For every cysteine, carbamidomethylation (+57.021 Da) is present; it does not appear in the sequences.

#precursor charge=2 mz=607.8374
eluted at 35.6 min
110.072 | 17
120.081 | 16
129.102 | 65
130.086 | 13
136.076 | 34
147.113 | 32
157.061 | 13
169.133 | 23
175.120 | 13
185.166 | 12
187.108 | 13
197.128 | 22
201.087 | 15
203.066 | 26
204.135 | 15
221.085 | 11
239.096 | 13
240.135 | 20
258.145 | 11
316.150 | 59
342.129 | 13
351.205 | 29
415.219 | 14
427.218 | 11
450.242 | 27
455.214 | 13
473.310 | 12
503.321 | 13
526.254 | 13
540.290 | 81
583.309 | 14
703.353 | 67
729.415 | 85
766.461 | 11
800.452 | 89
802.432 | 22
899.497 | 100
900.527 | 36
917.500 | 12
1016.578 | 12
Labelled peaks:
147.113 y1
503.321 y4
729.415 y6
800.452 y7
203.066 b2
316.150 b3
415.219 b4
583.309 b6
129.102 y1-H2O
130.086 y1-NH3
342.129 internal PED
455.214 internal PEDL
Shortlist:
  SDIVAPEDLKK (confidence 99%)
Mods: none | Elemental formula: C53H91N13O19 | Theoretical neutral mass: 1213.6554 Da | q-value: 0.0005 | Organism: Danio rerio | Observed mass: 1213.660 Da | Cleavage: one end was not made by the enzyme

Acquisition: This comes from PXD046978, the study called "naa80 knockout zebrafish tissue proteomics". Species sampled: Danio rerio. Sample conditions: material: gut; genotype: wild type. Proteins were proteolysed with trypsin. Instrument: Orbitrap Exploris 480; fragmentation: HCD.